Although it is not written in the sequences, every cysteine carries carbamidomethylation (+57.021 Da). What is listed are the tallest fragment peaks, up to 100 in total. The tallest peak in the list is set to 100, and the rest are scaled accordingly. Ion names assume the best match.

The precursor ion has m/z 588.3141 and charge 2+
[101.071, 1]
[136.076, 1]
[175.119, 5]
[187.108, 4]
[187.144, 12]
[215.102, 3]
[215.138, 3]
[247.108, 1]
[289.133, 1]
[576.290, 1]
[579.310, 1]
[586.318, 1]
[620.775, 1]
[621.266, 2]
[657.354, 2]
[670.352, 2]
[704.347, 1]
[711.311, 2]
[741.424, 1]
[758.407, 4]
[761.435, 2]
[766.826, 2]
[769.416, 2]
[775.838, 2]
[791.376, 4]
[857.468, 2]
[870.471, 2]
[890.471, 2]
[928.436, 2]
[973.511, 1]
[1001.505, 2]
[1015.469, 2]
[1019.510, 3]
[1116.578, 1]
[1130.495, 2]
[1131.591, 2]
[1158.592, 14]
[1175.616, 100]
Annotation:
- 175.12: y(1) +R
- 761.44: y(7)
- 890.47: y(8) +E
- 1019.51: y(9) +E
- 670.35: b(6)
- 769.42: b(7) +V
- 870.47: b(8) +T
- 1001.51: b(9) +M
- 289.13: y(2)-NH3
- 741.42: a(7)
- 973.51: a(9)
- 579.31: parent-H2O²⁺
- 1175.62: parent
Peptide: REEAIAVTMR
Posterior probability: 90%
Other possibilities: -
Modifications: none
Molecular formula: C48H86N16O16S
Precursor error: +0.7 ppm
Measured neutral mass: 1174.614 Da
Probable second peptide in the scan: TLEYQDSHSQQWSR, 3+, precursor 588.94. Ions: b(2) 215.14, y(4) 576.29, y(5) 704.35, y(6) 791.38, y(7) 928.44, y(8) 1015.47, y(9) 1130.50

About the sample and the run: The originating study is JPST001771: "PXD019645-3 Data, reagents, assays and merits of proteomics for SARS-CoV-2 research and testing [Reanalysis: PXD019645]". The sample: material: cells. The protease used was trypsin. The measurements were made on Orbitrap Fusion Lumos.